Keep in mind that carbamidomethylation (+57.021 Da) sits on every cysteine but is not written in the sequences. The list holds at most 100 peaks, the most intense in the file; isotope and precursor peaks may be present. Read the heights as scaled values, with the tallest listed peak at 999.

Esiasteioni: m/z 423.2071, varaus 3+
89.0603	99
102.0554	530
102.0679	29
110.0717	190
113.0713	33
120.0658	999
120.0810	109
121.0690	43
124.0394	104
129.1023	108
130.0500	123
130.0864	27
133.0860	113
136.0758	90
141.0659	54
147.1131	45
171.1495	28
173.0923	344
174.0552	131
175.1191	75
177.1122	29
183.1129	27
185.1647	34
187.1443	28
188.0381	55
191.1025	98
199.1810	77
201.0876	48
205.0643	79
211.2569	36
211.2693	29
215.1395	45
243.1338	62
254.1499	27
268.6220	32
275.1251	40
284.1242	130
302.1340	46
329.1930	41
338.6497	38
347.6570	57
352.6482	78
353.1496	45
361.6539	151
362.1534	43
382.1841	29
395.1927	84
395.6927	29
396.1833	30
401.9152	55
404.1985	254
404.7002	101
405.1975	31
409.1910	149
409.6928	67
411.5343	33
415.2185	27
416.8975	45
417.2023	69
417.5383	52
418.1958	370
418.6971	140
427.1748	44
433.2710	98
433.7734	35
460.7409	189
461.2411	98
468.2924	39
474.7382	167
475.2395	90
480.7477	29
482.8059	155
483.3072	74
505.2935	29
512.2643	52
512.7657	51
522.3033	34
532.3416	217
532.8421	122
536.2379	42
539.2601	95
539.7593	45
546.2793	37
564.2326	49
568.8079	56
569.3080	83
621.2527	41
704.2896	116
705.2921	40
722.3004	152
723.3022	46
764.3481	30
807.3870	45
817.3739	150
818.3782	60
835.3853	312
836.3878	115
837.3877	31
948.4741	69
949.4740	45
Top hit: AW(diox)HHGTLIEAT - 0.85
Modifications: dioxidation on W2
Elemental formula: C56H82N16O18
Calculated mass: 1266.5993 Da
Intensity explained: 58%
Bond coverage: 8 of 10
Measured neutral mass: 1266.599 Da
Annotated peaks: y1 +T (120.0658) | y2 +A (191.1025) | b3 +AW(diox)H (427.1748) | b4 +H (564.2326) | b5 +G (621.2527) | b6 +T (722.3004) | b6++ (361.6539) | b7 +L (835.3853) | b7++ (418.1958) | b8 +I (948.4741) | b8++ (474.7382) | b9++ +E (539.2601) | y1-H2O (102.0554) | y2-H2O (173.0923) | y3-H2O (302.1340) | y4-H2O (415.2185) | y9-H2O++ (480.7477) | b6-H2O (704.2896) | b6-H2O++ (352.6482) | b7-H2O (817.3739) | b7-H2O++ (409.1910) | a4 (536.2379) | a7 (807.3870) | parent-H2O+++ (417.2023) | int. TL-CO (187.1443) | int. EA (201.0876) | int. TL (215.1395) | int. IE (243.1338) | int. HH (275.1251) | imm. H (110.0717) | y1 isotope (121.0690) | b6-H2O++ isotope (353.1496) | b6++ isotope (362.1534) | b7-H2O++ isotope (409.6928) | parent-H2O+++ isotope (417.5383) | b7++ isotope (418.6971) | b8++ isotope (475.2395) | b9++ isotope (539.7593) | b6-H2O isotope (705.2921) | b6 isotope (723.3022) | b7-H2O isotope (818.3782) | b7 isotope (836.3878) | b7 2nd isotope (837.3877) | b8 isotope (949.4740)

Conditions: Taxonomy: Cupriavidus necator H16. Recorded for this sample: strain: H16 (DSM 428); genome: GCA_000009285.2; material: whole cells; setting: chemostat steady state; medium: minimal medium, ammonium limitation (fructose carbon source); dilution rate: 0.25 per hour. Digest: trypsin. Measured on Q Exactive HF (HCD).